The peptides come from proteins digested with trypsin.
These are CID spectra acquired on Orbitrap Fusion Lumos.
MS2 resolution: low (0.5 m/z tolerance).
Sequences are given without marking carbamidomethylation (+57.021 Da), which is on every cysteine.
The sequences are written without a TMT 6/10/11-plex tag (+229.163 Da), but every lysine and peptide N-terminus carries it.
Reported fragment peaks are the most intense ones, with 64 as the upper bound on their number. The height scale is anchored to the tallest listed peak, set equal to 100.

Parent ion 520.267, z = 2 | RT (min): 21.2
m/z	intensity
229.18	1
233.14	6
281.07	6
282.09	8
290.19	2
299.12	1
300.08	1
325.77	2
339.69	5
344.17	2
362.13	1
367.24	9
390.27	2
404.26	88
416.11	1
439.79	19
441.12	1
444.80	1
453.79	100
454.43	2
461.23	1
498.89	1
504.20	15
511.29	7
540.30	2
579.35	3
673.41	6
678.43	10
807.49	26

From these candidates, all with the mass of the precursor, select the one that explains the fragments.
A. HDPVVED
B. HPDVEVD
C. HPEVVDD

Candidate B. Matches among the b and y ions: 8 for A, 11 for B and 3 for C.

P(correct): 0.99
Peak identities: b(6)++ = 453.79 | b(5)++ = 404.26 | b(5)+ = 807.49 | b(4)+ = 678.43 | b(1)+ = 367.24 | prec-H2O++ = 511.29 | y(2)+ = 233.14 | y(6)+ = 673.41 | b(4)++ = 339.69 | b(3)+ = 579.35